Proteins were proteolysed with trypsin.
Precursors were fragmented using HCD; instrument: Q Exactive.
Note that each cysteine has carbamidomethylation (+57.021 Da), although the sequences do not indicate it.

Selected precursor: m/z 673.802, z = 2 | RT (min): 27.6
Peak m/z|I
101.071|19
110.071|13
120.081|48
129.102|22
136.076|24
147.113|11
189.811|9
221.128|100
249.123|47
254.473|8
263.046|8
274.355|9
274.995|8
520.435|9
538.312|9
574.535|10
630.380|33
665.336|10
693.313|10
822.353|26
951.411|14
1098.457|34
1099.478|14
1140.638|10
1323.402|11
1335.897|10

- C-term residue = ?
  That is lysine (K).

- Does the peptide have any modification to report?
  No modification to report.

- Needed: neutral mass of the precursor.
  1345.589 Da, i.e. (m/z − 1.00728) × 2.

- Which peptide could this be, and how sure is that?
  TFFEEGTEMQK [confident, 99%]

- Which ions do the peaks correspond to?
  a2	221.13
Imm-F	120.08
b2	249.12
y9	1098.46
y7	822.35
y1-H2O	129.10
Imm-Q	101.07
y8	951.41
y1	147.11
y6	693.31

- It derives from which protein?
  Putative iron-sulfur cluster-binding protein (HMP0721_2473, E6MKD7, Pseudoramibacter alactolyticus), residues 570 to 580.